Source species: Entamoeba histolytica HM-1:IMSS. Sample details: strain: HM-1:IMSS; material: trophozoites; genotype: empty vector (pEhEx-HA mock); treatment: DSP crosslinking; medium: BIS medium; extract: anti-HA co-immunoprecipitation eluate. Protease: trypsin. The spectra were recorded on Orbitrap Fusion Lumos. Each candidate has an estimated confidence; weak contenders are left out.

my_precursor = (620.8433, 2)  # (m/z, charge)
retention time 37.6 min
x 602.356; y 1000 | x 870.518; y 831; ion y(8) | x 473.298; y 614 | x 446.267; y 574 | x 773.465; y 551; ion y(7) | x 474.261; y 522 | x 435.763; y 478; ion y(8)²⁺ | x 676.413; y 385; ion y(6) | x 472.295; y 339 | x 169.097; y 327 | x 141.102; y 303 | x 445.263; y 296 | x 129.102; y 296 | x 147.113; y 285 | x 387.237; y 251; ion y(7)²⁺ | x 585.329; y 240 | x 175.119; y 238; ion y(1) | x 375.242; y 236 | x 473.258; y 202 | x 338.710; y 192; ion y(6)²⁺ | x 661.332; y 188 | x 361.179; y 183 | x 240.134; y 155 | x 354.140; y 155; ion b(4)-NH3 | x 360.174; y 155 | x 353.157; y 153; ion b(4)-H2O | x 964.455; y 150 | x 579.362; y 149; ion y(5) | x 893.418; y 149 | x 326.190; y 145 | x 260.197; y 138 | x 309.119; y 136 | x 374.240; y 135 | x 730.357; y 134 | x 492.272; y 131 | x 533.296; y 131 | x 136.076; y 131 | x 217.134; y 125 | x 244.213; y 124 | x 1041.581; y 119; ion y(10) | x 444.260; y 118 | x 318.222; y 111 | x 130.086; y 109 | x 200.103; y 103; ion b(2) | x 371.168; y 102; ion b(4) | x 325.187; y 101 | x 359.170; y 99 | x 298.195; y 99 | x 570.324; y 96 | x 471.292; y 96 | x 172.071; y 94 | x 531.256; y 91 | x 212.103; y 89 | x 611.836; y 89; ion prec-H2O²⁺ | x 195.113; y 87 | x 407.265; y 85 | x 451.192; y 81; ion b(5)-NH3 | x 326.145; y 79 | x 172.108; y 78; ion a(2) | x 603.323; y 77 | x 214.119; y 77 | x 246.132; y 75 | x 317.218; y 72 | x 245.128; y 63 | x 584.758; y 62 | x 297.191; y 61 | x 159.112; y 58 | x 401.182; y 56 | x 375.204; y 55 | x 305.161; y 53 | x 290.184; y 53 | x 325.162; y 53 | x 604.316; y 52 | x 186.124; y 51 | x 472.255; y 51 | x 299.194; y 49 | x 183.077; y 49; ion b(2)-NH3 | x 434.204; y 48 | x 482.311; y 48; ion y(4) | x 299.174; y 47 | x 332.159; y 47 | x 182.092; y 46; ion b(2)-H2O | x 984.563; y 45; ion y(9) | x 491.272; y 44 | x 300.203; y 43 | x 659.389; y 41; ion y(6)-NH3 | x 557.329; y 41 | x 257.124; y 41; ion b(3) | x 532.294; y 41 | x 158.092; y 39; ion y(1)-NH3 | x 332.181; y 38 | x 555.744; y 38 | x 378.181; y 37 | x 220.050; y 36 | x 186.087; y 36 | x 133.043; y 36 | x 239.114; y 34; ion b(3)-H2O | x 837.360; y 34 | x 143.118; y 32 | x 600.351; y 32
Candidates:
- QAGNPPPPPPIR [high]
Error: -0.3 ppm
Matched intensity: 29%
Backbone bonds with an ion: 8 of 11
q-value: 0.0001
Species: Entamoeba histolytica